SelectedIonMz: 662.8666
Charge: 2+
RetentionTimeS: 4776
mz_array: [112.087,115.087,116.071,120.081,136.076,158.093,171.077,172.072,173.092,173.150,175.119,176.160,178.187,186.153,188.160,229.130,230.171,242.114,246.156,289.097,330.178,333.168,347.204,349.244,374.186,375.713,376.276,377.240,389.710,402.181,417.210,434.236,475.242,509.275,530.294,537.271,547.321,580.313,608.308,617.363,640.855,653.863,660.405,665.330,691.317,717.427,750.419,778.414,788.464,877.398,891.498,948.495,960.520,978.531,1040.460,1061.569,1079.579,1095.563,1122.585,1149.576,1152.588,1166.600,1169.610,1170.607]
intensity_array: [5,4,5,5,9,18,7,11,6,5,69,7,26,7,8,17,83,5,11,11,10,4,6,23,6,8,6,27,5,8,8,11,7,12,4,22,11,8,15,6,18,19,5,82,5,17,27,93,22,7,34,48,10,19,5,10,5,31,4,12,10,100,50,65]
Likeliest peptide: (tmt)-FC(cam)AGILSTAR, 0.99
Formula: C55[13C]4H98N15[15N]O16S
Calculated mass: 1323.7172 Da
Intensity explained: 64%
Protein match: Pyruvate dehydrogenase phosphatase regulatory subunit, mitochondrial (PDPR, Q8NCN5)
Organism: Homo sapiens
Order not shown by the fragments: none
Peak identities: 778.414 b5, 230.171 cleaved tag, 665.330 b4, 175.119 y1, 948.495 y9, 891.498 b6, 377.240 b1, 750.419 a5, 349.244 a1, 788.464 y8, 537.271 b2, 653.863 parent-H2O^2, 978.531 b7, 158.093 y1-NH3, 717.427 y7, 229.130 y2-NH3, 608.308 b3, 509.275 a2, 547.321 y5, 246.156 y2, 434.236 y4, 289.097 internal C(cam)AG, 960.520 b7-H2O, 330.178 y3-NH3, 1061.569 b8-H2O, 402.181 internal C(cam)AGI, 580.313 a3, 417.210 y4-NH3, 173.092 internal TA, 347.204 y3, 120.081 imm. F, 1079.579 b8, 112.087 imm. R-NH3, 660.405 y6, 530.294 y5-NH3

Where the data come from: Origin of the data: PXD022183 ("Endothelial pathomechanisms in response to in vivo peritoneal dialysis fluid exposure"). Sample source (organism): Homo sapiens. For digestion, trypsin was used. Instrument: Q Exactive; fragmentation: HCD.